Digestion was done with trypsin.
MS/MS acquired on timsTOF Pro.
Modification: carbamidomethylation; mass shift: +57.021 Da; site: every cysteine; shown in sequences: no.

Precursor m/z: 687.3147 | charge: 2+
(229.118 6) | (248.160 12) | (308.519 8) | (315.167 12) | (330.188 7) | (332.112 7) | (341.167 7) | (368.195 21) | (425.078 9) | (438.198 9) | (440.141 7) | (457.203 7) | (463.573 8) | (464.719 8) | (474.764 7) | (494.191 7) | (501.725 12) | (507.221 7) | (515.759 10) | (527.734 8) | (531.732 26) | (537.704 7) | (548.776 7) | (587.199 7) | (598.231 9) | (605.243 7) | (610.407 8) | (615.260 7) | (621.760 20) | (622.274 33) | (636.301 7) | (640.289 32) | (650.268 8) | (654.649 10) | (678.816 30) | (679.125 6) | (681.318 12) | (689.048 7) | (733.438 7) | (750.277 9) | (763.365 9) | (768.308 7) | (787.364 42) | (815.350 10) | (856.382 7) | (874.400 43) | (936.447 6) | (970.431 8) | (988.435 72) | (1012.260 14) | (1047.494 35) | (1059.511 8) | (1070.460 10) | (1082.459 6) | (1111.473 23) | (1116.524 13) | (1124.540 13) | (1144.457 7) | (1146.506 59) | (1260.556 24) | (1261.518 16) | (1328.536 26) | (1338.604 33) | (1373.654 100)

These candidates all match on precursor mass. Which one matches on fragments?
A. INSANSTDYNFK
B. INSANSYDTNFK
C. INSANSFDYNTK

Choice C (INSANSFDYNTK). b and y ions matched to peaks: 6 for A, 6 for B and 8 for C.

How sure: fairly confident, 90%
Peak annotations:
| m/z | ion |
|---|---|
| 248.160 | y2 |
| 315.167 | b3 |
| 368.195 | b4-H2O |
| 494.191 | internal DYNT |
| 622.274 | y5-H2O |
| 640.289 | y5 |
| 678.816 | parent-NH3++ |
| 787.364 | y6 |
| 856.382 | y7-H2O |
| 874.400 | y7 |
| 970.431 | y8-H2O |
| 988.435 | y8 |
| 1146.506 | y10 |
| 1260.556 | y11 |